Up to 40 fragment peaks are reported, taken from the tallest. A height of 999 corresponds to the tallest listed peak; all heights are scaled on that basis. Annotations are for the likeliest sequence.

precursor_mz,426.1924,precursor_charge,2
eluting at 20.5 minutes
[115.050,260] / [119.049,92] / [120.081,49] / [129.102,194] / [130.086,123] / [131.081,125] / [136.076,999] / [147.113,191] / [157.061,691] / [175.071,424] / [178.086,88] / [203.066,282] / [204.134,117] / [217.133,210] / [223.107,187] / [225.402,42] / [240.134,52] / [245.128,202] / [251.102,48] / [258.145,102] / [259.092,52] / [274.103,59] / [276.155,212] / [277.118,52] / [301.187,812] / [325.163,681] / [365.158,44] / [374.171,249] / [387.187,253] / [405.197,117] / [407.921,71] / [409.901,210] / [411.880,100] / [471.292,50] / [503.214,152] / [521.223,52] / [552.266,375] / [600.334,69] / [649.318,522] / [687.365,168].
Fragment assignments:
147.113	y1
276.155	y2
405.197	y3
552.266	y4
649.318	y5
325.163	y5++
203.066	b2
129.102	y1-H2O
130.086	y1-NH3
258.145	y2-H2O
387.187	y3-H2O
175.071	a2
374.171	PFE internal
503.214	PFEE internal
120.081	imm(F)
Putative peptide: SDPFEEK, 99%
Formula: C37H54N8O15 | Monoisotopic mass: 850.3709 Da | Explained intensity: 45% | Backbone bonds with an ion: 5 of 6 | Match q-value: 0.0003 | Precursor neutral mass: 850.370 Da
Likely interfering peptide: YSEGLPGK, charge 2, m/z 425.72; its peaks: y2 204.134, b2 251.102, y3 301.187, y5 471.292, y6 600.334, y7 687.365

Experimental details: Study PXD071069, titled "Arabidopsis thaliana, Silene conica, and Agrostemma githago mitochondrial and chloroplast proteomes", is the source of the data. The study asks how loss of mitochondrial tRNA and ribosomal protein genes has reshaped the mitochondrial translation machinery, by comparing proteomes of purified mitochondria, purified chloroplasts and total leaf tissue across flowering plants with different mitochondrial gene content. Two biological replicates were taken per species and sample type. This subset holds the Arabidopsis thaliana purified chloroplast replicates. The sample: organism: Arabidopsis thaliana; strain: Col-0; material: purified chloroplasts from rosette leaves; time: about 9 weeks after sowing; medium: potting mix, short day (10 h light); extract: PreOmics iST lysis, S-trap tryptic digest. Protease: trypsin. Acquisition details: instrument Q Exactive HF, fragmentation HCD.